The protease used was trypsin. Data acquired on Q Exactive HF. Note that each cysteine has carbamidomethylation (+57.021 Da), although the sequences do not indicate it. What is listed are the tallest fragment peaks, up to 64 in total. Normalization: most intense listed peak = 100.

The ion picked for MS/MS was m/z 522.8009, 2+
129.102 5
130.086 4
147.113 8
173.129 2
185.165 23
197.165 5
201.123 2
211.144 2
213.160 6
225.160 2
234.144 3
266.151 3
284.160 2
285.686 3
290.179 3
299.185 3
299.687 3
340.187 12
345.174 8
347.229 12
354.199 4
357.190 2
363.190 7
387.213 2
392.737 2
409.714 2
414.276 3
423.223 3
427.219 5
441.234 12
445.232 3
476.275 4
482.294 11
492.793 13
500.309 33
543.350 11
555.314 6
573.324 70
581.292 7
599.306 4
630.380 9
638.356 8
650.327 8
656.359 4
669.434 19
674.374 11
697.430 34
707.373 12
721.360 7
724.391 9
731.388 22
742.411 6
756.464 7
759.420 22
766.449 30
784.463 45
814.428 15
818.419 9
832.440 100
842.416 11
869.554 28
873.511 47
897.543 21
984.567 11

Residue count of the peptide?
It has 10 residues.

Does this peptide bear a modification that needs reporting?
Modifications to report: none.

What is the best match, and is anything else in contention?
  LVTGTPLESK 99%

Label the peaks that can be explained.
y1-H2O (129.102); y1-NH3 (130.086); y1 (147.113); a2 (185.165); b2 (213.160); y2 (234.144); int. PLE (340.187); y3-H2O (345.174); y7-H2O++ (357.190); y3 (363.190); int. PLES (427.219); int. TPLE (441.234); y4 (476.275); y5-H2O (555.314); y5 (573.324); y6-H2O (656.359); y6 (674.374); y7 (731.388); y8-H2O (814.428); y8 (832.440)